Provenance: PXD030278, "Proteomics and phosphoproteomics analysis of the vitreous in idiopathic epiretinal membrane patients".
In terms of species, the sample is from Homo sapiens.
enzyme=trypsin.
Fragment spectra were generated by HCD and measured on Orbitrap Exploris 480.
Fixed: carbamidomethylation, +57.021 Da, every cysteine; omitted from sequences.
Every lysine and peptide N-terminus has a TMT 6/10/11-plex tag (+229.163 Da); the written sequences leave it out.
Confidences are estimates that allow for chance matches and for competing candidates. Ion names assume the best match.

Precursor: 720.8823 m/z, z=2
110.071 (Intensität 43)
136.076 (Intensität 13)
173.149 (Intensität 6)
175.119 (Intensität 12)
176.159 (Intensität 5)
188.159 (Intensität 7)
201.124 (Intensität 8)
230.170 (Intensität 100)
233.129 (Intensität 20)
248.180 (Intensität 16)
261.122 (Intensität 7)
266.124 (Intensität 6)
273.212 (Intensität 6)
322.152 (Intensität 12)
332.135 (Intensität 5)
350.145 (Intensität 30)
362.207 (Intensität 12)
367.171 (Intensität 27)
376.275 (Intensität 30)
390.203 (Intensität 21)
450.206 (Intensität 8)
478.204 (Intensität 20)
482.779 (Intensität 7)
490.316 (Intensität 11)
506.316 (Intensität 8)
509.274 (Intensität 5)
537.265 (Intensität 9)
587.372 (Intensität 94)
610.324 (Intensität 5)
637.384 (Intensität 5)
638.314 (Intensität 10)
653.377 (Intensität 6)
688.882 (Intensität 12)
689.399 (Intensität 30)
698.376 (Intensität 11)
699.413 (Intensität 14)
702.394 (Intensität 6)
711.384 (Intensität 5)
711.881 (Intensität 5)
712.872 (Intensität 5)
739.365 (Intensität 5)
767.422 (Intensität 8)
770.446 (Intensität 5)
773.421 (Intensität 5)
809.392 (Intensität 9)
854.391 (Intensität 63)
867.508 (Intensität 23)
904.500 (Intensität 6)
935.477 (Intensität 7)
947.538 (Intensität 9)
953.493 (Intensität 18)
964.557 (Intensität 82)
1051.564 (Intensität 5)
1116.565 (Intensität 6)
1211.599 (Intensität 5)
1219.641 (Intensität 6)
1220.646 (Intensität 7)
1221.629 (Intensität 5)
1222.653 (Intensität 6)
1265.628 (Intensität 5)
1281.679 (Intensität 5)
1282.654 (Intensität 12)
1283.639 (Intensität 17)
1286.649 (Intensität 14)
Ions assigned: 376.275 -> y1 +K; 490.316 -> y2 +N; 587.372 -> y3 +P; 702.394 -> y4 +D; 904.500 -> y6 +TT; 1051.564 -> y7 +F; 390.203 -> b1 +C; 537.265 -> b2 +F; 638.314 -> b3 +T; 739.365 -> b4 +T; 854.391 -> b5 +D; 362.207 -> a1; 509.274 -> a2; 610.324 -> a3; 711.881 -> p-H2O 2+; 230.170 -> cleaved tag
Peptide: CFTTDPNK
Certainty: near certain
Mods: only the fixed ones; Calculated monoisotopic mass: 1439.7484 Da; Precursor mass error: +1.1 ppm; Intensity explained: 39%; Cleavages seen: 7 of 7; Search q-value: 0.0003; Protein match: Plasminogen (PLG, P00747); Residues: 245-252; Organism: Homo sapiens; Measured neutral mass: 1439.750 Da; Peptide ends: one end was not made by the enzyme